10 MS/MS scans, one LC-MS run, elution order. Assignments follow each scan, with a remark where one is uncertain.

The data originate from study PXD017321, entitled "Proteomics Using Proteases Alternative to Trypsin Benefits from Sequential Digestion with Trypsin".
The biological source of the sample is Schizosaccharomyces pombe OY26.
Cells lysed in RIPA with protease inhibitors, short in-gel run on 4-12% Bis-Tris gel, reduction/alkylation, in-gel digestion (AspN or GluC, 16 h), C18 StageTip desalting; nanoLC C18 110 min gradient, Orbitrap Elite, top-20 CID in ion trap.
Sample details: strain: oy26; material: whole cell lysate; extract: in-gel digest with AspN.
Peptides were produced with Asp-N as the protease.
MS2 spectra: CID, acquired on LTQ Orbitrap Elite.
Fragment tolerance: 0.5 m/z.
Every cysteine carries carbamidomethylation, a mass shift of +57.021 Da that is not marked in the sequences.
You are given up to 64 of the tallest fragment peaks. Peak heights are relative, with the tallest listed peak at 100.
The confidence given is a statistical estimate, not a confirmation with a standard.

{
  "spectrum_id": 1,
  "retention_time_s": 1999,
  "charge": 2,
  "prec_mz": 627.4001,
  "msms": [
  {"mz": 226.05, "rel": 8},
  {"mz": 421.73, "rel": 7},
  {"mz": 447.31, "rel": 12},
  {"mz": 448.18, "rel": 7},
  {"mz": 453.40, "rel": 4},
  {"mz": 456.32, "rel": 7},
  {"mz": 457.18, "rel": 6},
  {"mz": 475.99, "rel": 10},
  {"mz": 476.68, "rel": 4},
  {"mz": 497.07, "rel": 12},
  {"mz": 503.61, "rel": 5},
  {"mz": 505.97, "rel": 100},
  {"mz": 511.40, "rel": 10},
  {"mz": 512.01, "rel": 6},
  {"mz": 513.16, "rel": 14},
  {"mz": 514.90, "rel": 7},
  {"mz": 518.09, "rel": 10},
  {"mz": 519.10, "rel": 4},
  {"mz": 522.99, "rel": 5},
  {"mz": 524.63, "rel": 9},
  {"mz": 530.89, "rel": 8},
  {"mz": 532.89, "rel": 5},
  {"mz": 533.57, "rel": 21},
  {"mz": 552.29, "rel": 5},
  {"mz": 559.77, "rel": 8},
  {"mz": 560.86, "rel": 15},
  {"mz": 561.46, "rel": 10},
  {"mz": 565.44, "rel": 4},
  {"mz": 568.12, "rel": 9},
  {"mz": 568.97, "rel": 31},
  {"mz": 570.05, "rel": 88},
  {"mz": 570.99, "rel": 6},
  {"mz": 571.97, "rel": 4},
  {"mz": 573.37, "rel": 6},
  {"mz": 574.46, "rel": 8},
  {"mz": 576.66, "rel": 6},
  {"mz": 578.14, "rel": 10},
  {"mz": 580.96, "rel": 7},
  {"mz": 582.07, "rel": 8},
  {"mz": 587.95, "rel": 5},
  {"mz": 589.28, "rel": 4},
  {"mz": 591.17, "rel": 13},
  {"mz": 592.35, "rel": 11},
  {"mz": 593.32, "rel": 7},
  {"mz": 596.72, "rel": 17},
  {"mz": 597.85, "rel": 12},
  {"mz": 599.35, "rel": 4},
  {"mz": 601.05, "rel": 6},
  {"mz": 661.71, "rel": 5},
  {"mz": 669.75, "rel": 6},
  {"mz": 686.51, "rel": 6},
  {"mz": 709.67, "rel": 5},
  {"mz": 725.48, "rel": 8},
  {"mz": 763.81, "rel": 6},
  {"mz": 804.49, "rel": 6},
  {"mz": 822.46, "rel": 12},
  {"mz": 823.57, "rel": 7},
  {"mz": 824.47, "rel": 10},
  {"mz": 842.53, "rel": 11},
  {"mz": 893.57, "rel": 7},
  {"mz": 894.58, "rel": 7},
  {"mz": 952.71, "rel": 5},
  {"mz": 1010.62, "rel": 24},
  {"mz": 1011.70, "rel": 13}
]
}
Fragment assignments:
686.51,y6
842.53,y8
1010.62,y10
505.97,y10 2+
570.05,y11 2+
568.12,b6
824.47,b8
952.71,b9
533.57,b10 2+
568.97,b11 2+
226.05,b2-H2O
1011.70,y10 isotope
Proposed peptide: DKPAGVKKKIAV
Est. probability: 99%
Not ruled out: -
Molecular formula: C57H104N16O15
Cleavages seen: 8 of 11
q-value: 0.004
Neutral mass: 1252.786 Da
Residues whose order the peaks leave open: P3-A4, G5-V6

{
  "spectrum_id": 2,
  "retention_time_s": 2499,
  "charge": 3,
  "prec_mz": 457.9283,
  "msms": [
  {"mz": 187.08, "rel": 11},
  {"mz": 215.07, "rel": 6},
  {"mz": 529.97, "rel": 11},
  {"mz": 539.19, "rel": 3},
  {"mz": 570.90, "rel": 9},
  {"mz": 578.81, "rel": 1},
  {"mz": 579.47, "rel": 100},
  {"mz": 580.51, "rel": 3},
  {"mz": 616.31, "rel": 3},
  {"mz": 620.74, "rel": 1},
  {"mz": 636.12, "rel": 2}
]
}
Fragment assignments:
616.31,y6
529.97,y10 2+
579.47,y11 2+
215.07,b2
187.08,a2 or y2-NH3
Proposed peptide: TLVNRTAGLKNAN
Est. probability: 90%
Not ruled out: -
Molecular formula: C57H102N20O19
Cleavages seen: 3 of 12
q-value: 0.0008
Neutral mass: 1370.763 Da
Residues whose order the peaks leave open: T1-L2, N4-A7, G8-N13

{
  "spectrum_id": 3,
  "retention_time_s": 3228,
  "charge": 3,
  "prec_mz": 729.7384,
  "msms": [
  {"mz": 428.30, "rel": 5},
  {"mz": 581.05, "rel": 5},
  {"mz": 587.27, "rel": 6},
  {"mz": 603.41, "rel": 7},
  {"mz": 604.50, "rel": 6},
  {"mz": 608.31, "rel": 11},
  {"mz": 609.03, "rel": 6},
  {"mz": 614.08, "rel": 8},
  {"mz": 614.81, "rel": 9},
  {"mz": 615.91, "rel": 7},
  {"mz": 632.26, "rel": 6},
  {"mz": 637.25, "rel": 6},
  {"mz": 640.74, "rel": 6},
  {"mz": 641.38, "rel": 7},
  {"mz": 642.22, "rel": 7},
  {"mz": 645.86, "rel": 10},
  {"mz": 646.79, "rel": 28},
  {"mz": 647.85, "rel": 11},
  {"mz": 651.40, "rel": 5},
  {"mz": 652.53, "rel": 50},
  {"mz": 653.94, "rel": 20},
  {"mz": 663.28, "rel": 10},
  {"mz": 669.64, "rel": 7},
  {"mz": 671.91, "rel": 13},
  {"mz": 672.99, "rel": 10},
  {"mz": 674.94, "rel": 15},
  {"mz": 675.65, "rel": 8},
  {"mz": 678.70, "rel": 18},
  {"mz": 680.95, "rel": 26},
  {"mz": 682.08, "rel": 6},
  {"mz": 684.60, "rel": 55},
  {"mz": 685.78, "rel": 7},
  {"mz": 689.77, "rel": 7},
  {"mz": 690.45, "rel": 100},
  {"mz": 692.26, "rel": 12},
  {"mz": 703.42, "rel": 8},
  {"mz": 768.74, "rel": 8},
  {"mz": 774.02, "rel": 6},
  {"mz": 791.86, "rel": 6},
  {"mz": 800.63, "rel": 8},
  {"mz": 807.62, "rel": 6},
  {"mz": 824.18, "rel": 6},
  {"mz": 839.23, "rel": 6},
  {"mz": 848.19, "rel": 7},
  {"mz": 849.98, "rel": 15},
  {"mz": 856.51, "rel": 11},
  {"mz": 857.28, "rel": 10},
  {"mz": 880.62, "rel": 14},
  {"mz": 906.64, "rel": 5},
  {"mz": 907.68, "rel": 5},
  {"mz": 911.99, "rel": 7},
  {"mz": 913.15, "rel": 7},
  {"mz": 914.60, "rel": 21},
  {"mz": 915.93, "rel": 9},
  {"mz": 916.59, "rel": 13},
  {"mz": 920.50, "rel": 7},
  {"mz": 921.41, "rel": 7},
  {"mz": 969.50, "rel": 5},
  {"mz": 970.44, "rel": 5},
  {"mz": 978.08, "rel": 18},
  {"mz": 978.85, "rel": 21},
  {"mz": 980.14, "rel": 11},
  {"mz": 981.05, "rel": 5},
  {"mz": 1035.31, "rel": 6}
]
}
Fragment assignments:
880.62,y15 2+
915.93,y16 2+
980.14,y17 2+
653.94,y17 3+
428.30,b4
849.98,b15 2+
978.08,b17 2+
690.45,b18 3+
Proposed peptide: DIKAAKPKPEN(deam)KLTYQQLT
Est. probability: 55%
Not ruled out: DIKAAKPKPENKLTYQQ(deam)LT 5%; other 40%
The doubt is over which residue is modified.
Neutral mass: 2186.193 Da

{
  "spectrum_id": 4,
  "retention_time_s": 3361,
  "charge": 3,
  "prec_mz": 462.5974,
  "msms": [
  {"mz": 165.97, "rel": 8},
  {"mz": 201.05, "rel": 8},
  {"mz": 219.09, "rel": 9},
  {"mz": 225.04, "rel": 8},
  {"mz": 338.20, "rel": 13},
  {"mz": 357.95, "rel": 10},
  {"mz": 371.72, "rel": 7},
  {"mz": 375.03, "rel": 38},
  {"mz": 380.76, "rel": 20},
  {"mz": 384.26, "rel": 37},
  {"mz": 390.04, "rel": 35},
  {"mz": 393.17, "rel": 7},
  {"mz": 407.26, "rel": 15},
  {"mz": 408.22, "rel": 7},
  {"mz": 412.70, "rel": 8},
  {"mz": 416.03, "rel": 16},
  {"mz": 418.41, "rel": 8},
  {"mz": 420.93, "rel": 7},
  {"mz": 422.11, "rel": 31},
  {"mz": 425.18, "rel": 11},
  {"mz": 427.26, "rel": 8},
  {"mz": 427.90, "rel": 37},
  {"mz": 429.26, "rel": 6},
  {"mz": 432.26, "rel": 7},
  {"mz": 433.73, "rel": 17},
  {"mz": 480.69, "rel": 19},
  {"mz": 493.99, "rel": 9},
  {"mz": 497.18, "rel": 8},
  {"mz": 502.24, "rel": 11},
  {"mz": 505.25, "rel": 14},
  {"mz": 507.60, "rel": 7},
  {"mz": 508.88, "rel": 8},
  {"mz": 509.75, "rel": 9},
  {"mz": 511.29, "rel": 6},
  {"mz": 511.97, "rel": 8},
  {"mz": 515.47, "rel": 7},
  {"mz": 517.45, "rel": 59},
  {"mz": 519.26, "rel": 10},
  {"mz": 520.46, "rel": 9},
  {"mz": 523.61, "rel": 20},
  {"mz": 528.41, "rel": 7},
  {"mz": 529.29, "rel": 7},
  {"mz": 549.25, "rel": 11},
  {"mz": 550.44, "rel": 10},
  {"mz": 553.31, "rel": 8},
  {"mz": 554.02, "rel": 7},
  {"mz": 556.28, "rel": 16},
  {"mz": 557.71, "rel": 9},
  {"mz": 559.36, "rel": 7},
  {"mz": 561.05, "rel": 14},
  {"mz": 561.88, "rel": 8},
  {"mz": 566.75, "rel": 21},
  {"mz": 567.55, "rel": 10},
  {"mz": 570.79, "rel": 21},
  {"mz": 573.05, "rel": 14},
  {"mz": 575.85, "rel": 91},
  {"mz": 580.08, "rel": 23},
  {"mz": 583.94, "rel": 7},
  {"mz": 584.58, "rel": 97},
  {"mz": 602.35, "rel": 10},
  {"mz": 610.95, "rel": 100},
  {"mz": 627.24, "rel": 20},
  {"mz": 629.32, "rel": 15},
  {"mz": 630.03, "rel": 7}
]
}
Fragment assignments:
219.09,y2
556.28,y5
627.24,y6
508.88,y9 2+
573.05,y10 2+
629.32,y11 2+
416.03,b7 2+
584.58,b10 2+
390.04,b10 3+
427.90,b11 3+
425.18,y4-H2O
Proposed peptide: KLKPYEALSHLS
Est. probability: 99%
Not ruled out: -
Molecular formula: C64H104N16O18
Cleavages seen: 7 of 11
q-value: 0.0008
Neutral mass: 1384.770 Da
Residues whose order the peaks leave open: P4-E6, L8-H10

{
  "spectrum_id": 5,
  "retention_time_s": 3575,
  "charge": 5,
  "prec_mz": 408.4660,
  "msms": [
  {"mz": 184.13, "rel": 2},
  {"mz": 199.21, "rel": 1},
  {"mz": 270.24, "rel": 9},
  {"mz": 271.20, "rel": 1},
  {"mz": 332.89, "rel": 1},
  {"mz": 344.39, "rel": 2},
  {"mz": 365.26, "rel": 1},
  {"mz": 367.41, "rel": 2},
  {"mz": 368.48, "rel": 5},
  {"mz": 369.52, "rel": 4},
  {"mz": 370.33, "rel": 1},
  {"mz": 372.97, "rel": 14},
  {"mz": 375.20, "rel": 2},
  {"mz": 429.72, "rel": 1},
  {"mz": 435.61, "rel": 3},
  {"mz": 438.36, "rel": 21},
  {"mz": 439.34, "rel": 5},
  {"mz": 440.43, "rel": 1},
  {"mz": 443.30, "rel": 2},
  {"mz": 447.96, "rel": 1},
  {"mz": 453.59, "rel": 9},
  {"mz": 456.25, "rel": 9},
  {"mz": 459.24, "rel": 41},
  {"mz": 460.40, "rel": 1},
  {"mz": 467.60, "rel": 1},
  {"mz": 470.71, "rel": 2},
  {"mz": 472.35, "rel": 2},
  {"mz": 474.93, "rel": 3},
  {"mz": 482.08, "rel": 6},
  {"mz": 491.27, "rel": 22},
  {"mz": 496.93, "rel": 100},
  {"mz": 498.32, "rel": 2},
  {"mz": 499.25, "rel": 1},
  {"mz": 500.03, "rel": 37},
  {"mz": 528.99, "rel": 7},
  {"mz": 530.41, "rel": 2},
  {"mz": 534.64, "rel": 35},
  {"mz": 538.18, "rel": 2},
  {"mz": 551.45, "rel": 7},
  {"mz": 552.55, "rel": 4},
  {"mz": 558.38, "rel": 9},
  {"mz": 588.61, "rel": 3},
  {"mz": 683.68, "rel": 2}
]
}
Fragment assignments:
588.61,y9 2+
435.61,y10 3+
459.24,y11 3+
534.64,y13 3+
558.38,y14 3+
270.24,b2
438.36,b4
551.45,b5
439.34,b4 isotope
Proposed peptide: RLPALLAKKQYIIKRLN
Est. probability: 99%
Not ruled out: -
Molecular formula: C95H168N28O21
Cleavages seen: 7 of 16
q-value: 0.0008
Neutral mass: 2037.294 Da
Residues whose order the peaks leave open: R1-L2, K9-N17

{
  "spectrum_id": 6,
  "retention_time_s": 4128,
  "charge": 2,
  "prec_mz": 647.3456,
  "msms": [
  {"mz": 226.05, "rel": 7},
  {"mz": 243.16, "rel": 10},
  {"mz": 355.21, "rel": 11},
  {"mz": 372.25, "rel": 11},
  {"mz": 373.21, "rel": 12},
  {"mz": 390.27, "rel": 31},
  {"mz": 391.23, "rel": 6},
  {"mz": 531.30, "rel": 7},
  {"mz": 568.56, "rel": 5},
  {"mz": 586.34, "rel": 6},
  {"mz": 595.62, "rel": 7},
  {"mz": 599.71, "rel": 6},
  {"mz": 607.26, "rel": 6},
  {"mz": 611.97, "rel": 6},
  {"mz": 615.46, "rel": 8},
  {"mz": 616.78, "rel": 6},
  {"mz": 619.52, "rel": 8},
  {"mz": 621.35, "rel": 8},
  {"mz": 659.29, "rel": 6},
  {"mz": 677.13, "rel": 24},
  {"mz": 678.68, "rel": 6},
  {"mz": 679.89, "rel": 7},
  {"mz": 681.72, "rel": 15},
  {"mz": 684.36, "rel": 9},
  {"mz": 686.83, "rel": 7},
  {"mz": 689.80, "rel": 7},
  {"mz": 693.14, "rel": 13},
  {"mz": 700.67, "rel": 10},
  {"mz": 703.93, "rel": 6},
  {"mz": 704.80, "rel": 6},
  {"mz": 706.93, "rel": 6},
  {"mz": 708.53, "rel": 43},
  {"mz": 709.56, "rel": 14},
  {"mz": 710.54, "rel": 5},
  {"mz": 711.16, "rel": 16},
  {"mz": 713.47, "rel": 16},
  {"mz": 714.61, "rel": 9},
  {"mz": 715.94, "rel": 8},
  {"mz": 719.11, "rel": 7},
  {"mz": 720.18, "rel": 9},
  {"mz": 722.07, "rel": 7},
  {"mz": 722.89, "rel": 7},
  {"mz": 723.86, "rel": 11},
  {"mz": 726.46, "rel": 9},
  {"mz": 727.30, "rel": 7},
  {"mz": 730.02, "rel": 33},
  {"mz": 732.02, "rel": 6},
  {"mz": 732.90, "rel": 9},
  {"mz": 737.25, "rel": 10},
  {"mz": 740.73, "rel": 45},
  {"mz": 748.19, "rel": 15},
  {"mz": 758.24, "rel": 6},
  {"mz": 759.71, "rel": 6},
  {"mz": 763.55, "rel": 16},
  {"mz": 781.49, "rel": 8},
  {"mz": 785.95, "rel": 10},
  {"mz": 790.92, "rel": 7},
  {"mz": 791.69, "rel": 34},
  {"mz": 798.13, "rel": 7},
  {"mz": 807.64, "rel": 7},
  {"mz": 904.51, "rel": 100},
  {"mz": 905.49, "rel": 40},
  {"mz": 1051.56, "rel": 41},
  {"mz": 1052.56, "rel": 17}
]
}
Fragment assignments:
531.30,y5
904.51,y8
1051.56,y9
243.16,b2
390.27,b3
763.55,b6
226.05,b2-NH3
372.25,b3-H2O
373.21,b3-NH3
391.23,b3 isotope
905.49,y8 isotope
1052.56,y9 isotope
Proposed peptide: NKFPFEGVEVK
Est. probability: 90%
Not ruled out: -
Molecular formula: C61H92N14O17
Cleavages seen: 3 of 10
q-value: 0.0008
Neutral mass: 1292.677 Da
Residues whose order the peaks leave open: N1-K2, P4-E6, G7-K11

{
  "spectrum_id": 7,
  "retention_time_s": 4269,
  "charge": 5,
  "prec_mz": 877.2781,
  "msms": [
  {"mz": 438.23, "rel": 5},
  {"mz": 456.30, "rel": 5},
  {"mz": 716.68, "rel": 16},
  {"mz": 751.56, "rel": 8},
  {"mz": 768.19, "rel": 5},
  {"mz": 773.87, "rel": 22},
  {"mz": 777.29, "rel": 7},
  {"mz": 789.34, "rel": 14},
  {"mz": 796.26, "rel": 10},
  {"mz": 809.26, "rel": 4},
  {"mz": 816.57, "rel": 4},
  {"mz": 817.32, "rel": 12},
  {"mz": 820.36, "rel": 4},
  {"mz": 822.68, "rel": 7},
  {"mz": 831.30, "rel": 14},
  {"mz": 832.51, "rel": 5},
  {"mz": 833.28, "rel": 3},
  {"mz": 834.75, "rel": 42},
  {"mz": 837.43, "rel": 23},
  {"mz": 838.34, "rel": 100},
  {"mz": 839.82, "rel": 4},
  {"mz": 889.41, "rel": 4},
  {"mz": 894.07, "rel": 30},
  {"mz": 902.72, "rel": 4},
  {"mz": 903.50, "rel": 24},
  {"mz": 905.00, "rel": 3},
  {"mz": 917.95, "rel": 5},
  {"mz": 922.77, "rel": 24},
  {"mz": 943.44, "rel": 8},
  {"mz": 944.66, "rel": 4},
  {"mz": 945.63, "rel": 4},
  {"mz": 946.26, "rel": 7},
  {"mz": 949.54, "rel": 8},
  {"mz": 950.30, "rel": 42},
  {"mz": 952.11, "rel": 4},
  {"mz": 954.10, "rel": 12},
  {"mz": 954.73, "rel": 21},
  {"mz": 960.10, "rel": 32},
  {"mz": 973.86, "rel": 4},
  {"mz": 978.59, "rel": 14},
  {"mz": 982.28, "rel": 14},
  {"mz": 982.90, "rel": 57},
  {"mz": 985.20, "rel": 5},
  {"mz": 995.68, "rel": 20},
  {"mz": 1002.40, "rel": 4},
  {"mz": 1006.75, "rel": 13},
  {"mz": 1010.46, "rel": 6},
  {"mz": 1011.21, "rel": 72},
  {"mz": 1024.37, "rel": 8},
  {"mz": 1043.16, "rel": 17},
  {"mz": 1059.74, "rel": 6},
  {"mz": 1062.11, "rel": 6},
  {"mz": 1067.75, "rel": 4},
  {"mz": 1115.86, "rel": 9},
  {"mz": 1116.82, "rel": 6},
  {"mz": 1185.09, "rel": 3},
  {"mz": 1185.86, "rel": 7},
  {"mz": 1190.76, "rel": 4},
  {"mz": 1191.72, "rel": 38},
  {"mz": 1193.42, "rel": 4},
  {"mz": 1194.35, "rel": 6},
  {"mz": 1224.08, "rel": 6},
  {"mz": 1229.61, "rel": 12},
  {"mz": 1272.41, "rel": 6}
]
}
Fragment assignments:
716.68,y12 2+
773.87,y13 2+
838.34,y14 2+
960.10,y16 2+
796.26,y21 3+
1024.37,y27 3+
1191.72,y31 3+
1229.61,y32 3+
456.30,b4
438.23,b4-H2O
903.50,y15 2+ or b24 3+
995.68,y17 2+ or y26 3+
Proposed peptide: DVKLIQNPEFKSRPSKEGPNQALMKN(deam)PLYVSNVTRQVR
Est. probability: 50%
Not ruled out: DVKLIQNPEFKSRPSKEGPNQALMKNPLYVSN(deam)VTRQVR 10%; DVKLIQNPEFKSRPSKEGPNQALMKNPLYVSNVTRQ(deam)VR 10%; DVKLIQNPEFKSRPSKEGPNQALMKNPLYVSNVTRQVR picked at isotope +1 10%; other 20%
Neutral mass: 4381.354 Da

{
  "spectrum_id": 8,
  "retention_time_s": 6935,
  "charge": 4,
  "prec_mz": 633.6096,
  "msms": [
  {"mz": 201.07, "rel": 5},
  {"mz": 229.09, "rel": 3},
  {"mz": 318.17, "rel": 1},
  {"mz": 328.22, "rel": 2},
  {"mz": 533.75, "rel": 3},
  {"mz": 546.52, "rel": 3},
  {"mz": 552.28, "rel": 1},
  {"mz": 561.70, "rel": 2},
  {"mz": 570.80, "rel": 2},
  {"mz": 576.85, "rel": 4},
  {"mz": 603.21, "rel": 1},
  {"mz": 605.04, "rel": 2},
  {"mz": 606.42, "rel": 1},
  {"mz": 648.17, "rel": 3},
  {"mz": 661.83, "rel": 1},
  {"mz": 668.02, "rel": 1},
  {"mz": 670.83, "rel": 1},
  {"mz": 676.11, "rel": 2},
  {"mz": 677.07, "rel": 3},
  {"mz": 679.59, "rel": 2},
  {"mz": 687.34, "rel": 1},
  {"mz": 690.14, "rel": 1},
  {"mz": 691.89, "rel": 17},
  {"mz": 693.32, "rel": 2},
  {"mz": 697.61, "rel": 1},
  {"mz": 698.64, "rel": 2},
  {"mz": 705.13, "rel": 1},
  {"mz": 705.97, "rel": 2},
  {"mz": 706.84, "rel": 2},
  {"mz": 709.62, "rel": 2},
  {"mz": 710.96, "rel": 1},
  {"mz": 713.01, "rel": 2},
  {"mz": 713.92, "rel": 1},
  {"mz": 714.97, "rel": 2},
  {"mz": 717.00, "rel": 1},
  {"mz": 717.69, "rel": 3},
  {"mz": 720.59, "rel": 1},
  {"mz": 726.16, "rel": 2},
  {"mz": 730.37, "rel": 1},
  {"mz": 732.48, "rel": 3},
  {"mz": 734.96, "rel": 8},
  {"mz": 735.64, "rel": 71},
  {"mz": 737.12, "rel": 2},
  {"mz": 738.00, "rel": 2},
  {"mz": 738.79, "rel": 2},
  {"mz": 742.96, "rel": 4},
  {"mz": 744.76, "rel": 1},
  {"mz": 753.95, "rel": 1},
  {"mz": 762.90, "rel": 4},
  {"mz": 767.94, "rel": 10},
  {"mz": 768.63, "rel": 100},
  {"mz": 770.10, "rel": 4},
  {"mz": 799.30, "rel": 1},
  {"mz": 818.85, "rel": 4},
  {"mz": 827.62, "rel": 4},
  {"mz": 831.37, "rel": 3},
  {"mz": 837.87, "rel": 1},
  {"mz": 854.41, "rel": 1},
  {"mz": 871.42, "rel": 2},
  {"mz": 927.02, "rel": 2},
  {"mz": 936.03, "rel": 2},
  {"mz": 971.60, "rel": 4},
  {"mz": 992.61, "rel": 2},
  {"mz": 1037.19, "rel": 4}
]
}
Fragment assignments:
768.63,y7
827.62,y16 2+
691.89,y20 3+
229.09,b2
328.22,b3
201.07,a2
Proposed peptide: DLVMMAESGLGIAFKAKPKVQLLA picked at isotope +1
Est. probability: 98%
Not ruled out: -
Molecular formula: C115H196N28O31S2
Cleavages seen: 5 of 23
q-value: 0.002
Neutral mass: 2530.409 Da (M+1 peak)
Residues whose order the peaks leave open: D1-L2, M5-S8, G9-K17, P18-A24

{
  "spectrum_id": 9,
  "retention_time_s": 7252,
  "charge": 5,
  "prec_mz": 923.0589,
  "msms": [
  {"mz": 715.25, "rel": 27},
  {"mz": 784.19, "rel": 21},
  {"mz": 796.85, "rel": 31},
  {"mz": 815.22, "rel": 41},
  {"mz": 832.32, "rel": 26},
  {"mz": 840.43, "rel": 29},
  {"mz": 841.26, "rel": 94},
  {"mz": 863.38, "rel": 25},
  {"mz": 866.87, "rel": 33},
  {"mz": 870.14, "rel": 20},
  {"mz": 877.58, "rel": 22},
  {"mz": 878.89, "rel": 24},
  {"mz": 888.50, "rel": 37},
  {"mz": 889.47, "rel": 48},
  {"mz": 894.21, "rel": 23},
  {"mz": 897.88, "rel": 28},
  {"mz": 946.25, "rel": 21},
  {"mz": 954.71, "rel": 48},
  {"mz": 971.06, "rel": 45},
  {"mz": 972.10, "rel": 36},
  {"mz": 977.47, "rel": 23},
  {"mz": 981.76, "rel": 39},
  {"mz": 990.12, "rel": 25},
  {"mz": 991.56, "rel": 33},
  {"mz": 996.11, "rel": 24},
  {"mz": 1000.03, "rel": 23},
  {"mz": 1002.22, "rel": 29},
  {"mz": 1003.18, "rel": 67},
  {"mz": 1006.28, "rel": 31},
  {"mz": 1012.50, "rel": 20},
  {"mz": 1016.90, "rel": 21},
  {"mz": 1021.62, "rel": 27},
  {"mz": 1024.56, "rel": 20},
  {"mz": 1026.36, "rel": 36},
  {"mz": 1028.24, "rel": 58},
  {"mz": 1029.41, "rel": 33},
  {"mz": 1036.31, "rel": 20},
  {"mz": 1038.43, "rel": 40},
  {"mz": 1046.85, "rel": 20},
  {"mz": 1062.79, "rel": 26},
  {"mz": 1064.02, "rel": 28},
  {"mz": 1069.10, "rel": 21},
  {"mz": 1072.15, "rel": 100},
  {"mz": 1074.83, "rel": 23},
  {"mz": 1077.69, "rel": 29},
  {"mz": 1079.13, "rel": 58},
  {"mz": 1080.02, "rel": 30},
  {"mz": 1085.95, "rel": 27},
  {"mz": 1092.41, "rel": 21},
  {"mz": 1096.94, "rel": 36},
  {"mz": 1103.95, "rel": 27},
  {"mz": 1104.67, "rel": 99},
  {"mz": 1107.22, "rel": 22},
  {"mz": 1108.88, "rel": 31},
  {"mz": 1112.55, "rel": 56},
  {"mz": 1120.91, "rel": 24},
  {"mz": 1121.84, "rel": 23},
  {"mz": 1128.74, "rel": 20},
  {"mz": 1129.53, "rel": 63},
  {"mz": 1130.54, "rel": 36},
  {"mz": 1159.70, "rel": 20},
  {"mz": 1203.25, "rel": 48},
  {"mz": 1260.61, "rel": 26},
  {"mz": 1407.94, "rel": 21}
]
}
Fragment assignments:
1203.25,y20 2+
1260.61,y21 2+
1069.10,y28 3+
1077.69,b9
990.12,b18 2+
1046.85,b19 2+
1103.95,b20 2+
Proposed peptide: DLAPLYKYLSENPKTSASIDFDSN(deam)FLNSMIKKNEEKLAEF
Est. probability: 30%
Not ruled out: DLAPLYKYLSENPKTSASIDFDSNFLN(deam)SMIKKNEEKLAEF 25%; DLAPLYKYLSENPKTSASIDFDSNFLNSMIKKN(deam)EEKLAEF 25%; other 20%
The doubt is over which residue is modified.
Neutral mass: 4610.258 Da

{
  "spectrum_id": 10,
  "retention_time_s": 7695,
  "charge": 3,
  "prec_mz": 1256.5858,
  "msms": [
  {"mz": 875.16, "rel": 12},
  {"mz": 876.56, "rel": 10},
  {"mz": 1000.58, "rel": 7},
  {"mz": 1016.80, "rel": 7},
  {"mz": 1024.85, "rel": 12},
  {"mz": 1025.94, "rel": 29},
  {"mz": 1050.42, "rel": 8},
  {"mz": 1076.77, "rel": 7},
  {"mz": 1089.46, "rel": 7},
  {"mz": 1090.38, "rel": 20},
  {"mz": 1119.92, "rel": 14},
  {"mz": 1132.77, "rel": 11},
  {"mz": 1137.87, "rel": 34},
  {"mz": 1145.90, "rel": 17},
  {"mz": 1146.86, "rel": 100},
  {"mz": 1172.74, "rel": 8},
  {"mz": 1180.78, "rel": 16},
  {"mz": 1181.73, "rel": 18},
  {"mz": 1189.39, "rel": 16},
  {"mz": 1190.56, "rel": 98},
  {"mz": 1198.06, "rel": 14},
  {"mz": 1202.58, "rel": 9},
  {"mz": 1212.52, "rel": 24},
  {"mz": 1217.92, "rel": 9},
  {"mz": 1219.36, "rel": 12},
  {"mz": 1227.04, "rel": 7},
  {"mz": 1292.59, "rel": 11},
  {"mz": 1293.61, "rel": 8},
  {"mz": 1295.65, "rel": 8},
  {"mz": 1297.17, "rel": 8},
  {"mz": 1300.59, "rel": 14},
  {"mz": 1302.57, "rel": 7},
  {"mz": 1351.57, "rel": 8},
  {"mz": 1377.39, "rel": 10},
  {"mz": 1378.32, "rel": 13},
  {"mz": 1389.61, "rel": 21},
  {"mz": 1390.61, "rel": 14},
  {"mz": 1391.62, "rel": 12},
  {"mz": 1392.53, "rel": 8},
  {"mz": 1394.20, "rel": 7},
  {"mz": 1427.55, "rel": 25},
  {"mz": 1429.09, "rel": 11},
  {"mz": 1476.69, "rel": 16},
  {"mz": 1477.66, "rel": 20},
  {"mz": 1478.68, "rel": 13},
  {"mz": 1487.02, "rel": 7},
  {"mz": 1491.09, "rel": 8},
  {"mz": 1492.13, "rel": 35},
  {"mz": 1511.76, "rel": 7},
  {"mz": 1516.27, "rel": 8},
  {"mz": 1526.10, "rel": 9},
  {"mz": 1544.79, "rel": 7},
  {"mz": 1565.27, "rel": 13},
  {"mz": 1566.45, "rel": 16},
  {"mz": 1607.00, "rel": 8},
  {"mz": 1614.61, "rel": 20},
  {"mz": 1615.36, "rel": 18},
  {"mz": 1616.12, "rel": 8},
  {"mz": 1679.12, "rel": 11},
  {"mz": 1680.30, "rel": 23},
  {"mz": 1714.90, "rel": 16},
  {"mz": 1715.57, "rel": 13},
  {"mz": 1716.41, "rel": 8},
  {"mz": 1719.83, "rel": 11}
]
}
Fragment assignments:
1389.61,y12
1476.69,y13
875.16,b15 2+
1024.85,b19 2+
1089.46,b20 2+
1145.90,b21 2+
1295.65,b24 2+
1377.39,b25 2+
1491.09,b27 2+
1614.61,b29 2+
1090.38,b9-H2O
1180.78,b22-H2O 2+
1292.59,y11 or b11
1679.12,b30 2+ or y31-H2O 2+
1390.61,y12 isotope
Proposed peptide: DNYLKEACNAIKEAQGSGVELSPDYVEFVEAYSA picked at isotope +1
Est. probability: 45%
Not ruled out: DN(deam)YLKEACNAIKEAQGSGVELSPDYVEFVEAYSA 5%; DNYLKEACN(deam)AIKEAQGSGVELSPDYVEFVEAYSA 5%; other 45%
Neutral mass: 3766.736 Da (M+1 peak)